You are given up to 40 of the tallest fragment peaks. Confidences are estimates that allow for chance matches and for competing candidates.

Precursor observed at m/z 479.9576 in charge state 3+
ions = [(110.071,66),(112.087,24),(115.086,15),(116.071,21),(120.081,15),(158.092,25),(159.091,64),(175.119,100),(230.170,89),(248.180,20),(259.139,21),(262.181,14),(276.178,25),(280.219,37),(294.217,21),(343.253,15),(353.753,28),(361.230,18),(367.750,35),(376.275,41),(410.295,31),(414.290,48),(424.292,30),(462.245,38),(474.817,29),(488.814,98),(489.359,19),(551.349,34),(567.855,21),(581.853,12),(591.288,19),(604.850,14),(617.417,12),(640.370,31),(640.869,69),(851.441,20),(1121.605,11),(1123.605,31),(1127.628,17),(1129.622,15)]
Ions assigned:
175.119	y1
488.814	b4++
230.170	tag ion
159.091	immonium W
462.245	y3
367.750	b2++
424.292	b3++
158.092	y1-NH3
112.087	immonium R-NH3
259.139	y2-NH3
294.217	b1++
851.441	y6
591.288	y4
120.081	immonium F
581.853	b5++
Peptide: [TMT6plex]-K[TMT6plex]FIEWTR, probability 99%
Mods: a TMT 6/10/11-plex tag on the N-terminus and a TMT 6/10/11-plex tag on K1; Elemental formula: C63[13C]8H110N14[15N]2O15; Monoisotopic mass: 1436.8546 Da; Intensity explained: 47%; Backbone bonds with an ion: 6 of 6; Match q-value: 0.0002; Order not shown by the fragments: none

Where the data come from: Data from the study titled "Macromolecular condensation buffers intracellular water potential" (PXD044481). The sample was prepared from Mus musculus. Recorded for this sample: material: primary lung fibroblasts; tmt channels: control, hypoosmotic, hyperosmotic, low temperature, high temperature (duplicates) mixed in one run. Protease: trypsin. MS2 spectra: HCD, acquired on Q Exactive.